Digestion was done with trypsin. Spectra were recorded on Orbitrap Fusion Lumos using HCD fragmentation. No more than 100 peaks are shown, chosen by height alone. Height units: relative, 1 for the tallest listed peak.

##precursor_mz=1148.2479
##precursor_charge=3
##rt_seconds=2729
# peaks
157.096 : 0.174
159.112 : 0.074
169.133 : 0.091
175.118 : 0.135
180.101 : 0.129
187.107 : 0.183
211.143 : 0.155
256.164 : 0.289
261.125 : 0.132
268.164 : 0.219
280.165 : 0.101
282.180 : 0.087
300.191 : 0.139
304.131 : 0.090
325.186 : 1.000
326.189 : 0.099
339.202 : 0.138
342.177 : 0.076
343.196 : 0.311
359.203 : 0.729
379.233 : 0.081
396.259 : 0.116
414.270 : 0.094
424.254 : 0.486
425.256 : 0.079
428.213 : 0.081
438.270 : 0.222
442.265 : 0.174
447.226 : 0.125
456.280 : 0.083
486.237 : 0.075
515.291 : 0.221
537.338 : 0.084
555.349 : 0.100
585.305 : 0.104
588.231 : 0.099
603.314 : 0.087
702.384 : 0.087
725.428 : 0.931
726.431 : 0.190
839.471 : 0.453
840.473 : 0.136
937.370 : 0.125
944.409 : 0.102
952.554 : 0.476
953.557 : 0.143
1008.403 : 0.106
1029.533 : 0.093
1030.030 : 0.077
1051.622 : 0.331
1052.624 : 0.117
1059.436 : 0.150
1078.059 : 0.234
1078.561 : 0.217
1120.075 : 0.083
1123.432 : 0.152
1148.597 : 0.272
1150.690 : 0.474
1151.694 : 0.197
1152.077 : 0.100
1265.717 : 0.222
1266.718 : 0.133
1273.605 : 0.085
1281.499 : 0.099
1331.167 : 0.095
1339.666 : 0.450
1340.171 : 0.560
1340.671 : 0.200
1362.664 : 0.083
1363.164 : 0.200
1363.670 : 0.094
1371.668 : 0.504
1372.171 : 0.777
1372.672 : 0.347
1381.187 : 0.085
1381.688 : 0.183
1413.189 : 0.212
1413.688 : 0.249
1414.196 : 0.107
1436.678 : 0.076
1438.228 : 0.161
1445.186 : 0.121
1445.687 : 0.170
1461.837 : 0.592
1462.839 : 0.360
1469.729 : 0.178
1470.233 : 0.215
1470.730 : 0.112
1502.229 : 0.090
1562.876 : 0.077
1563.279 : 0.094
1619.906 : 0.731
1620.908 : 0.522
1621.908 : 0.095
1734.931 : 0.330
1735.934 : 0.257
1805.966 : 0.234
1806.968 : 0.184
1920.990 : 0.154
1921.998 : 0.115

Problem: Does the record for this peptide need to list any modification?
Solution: Yes, this peptide carries oxidation on M7 and oxidation on M12.

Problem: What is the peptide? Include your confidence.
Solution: GVVSVIM[Oxidation]PVEDM[Oxidation]PHDANGTPVDVVLNPLGVPSR
Conf.: 99%

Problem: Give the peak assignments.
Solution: b2 157.096, int(VS-CO) 159.112, y1 175.118, int(VS) 187.107, int(PL) 211.143, b3 256.164, int(IM[Oxidation]) 261.125, int(PLG) 268.164, int(SVI-H2O) 282.180, int(SVI) 300.191, b4-H2O 325.186, b4-H2O M+1 326.189, y3-NH3 342.177, b4 343.196, y3 359.203, a5 414.270, b5-H2O 424.254, b5-H2O M+1 425.256, int(LNPL) 438.270, b5 442.265, int(SVIM[Oxidation]) 447.226, y5 515.291, b6-H2O 537.338, b6 555.349, int(PVEDM[Oxidation]) 588.231, b7 702.384, y7 725.428, y7 M+1 726.431, y8 839.471, y8 M+1 840.473, y9 952.554, y9 M+1 953.557, y10 1051.622, y10 M+1 1052.624, y11 1150.690, y11 M+1 1151.694, y12 1265.717, y12 M+1 1266.718, y26-NH3++ 1362.664, y26-NH3++ M+1 1363.164, y26-NH3++ M+2 1363.670, y14 1461.837, y14 M+1 1462.839, y15 1562.876, y16 1619.906, y16 M+1 1620.908, y16 M+2 1621.908